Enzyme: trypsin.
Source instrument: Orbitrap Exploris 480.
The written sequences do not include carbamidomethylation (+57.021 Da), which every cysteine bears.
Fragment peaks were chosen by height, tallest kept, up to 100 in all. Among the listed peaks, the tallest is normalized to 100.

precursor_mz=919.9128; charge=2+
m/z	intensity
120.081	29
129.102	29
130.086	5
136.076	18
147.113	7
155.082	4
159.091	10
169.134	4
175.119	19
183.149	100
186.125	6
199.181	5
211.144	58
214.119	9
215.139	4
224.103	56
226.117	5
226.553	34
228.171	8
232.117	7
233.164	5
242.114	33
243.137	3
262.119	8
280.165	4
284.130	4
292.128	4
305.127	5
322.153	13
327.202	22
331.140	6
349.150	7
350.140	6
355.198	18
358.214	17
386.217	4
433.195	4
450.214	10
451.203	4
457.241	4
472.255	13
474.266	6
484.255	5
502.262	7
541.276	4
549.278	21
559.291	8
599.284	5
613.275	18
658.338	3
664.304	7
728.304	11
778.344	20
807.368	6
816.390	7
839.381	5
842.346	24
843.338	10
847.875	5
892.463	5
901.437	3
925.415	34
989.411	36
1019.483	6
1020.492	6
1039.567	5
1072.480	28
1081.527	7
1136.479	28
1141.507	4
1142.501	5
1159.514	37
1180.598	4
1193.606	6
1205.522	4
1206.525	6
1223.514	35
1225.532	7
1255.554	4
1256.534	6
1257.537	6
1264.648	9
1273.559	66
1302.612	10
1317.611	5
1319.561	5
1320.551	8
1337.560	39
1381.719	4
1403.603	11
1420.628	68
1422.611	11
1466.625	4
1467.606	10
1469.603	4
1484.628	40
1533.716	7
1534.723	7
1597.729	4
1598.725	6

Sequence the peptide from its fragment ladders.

From precursor m/z 919.9128 and charge 2+, the neutral mass comes to 1837.811 Da.

The y ions, taken from the C-terminus, build up from water plus a proton (19.018):
y1 175.119: +156.101 = R
y2 322.153: +147.034 = M(+15.99)
y3 450.214: +128.061 = Q
y4 613.275: +163.061 = Y
y5 728.304: +115.029 = D
y6 842.346: +114.042 = N
y7 989.411: +147.065 = F
y8 1136.479: +147.068 = F
y9 1223.514: +87.035 = S
y10 1337.560: +114.046 = N
y11 1484.628: +147.068 = F
y12 1597.729: +113.101 = L/I
From the last y ion to the intact peptide (MH+): 241.09 = a gap of unknown composition

In the b series, reading runs from the N-terminus and begins at a proton (1.007):
b? 242.114: +241.107 = a gap of unknown composition
b? 355.198: +113.084 = L/I
b? 502.262: +147.064 = F

Together the steps give {241.107}LFNSFFNDYQM[Oxidation]R, with each open stretch written as its mass. Any L could be I.

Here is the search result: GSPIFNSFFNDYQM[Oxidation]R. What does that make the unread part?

- GSP: calculated 241.106, observed 241.107
The whole peptide comes to 1837.809 Da, against 1837.811 measured.

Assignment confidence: very strong
Fragment matches: 120.08 F immonium, 136.08 Y immonium, 175.12 y1, 214.12 a3, 224.10 b3-H2O, 242.11 b3, 305.13 y2-NH3, 322.15 y2, 327.20 a4, 331.14 internal FNS-H2O, 349.15 internal FNS, 355.20 b4, 358.21 internal PIF, 386.22 y3-CH4SO, 450.21 y3, 472.26 internal PIFN, 484.26 b5-H2O, 502.26 b5, 549.28 y4-CH4SO, 559.29 internal PIFNS, 599.28 b6-NH3, 613.28 y4, 664.30 y5-CH4SO, 728.30 y5, 778.34 y6-CH4SO, 839.38 y13-NH3^2+, 842.35 y6, 847.88 y13^2+, 925.42 y7-CH4SO, 989.41 y7, 1072.48 y8-CH4SO, 1136.48 y8, 1159.51 y9-CH4SO, 1205.52 y9-H2O, 1206.53 y9-H2O 13C, 1223.51 y9, 1273.56 y10-CH4SO, 1319.56 y10-H2O, 1320.55 y10-NH3, 1337.56 y10, 1420.63 y11-CH4SO, 1466.63 y11-H2O, 1467.61 y11-NH3, 1484.63 y11, 1533.72 y12-CH4SO, 1534.72 y12-CH4SO 13C, 1597.73 y12, 1598.73 y12 13C